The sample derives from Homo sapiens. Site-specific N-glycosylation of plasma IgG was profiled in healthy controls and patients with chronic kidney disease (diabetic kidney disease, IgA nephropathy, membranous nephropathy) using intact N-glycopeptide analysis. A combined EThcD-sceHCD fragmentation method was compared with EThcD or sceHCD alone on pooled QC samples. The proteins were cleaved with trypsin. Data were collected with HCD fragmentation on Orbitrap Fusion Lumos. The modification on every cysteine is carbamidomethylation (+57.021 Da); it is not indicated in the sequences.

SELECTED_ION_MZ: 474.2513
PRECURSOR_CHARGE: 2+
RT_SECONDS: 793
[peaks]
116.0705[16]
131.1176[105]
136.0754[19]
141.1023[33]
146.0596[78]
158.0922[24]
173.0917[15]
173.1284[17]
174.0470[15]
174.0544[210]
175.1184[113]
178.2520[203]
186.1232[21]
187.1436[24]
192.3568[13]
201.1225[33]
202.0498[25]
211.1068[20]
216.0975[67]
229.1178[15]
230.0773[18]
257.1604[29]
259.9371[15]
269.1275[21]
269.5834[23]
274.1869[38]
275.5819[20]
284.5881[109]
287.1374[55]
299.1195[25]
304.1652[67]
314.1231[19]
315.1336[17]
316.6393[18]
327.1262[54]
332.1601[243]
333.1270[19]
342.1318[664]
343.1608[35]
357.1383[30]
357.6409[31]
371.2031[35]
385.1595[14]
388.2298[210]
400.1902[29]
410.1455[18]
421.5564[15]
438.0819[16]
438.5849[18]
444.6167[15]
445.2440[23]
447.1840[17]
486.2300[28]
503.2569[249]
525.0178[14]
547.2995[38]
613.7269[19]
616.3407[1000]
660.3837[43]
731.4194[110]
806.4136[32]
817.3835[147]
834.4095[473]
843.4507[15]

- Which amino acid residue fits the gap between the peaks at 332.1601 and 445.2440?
  The distance between the peaks is 113.0839, which fits the residue mass of leucine or isoleucine (L/I), 113.0841.

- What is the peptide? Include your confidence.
  IW[+31.9898]LDNVR, probable, 90%

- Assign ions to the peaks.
  158.0922 -> y1-NH3, 175.1184 -> y1, 201.1225 -> internal LD-CO, 229.1178 -> internal LD, 230.0773 -> internal DN, 257.1604 -> y2-NH3, 274.1869 -> y2, 304.1652 -> a2, 332.1601 -> b2, 343.1608 -> internal LDN, 371.2031 -> y3-NH3, 388.2298 -> y3, 445.2440 -> b3, 447.1840 -> internal W[+31.9898]LD, 486.2300 -> y4-NH3, 503.2569 -> y4, 616.3407 -> y5, 817.3835 -> y6-NH3, 834.4095 -> y6

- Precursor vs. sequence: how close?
  The mass error is +0.9 ppm, as the calculated m/z is 474.2509.

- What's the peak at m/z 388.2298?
  That's y3 at m/z 388.2298, in other words the last 3 residues (NVR), charge 1+.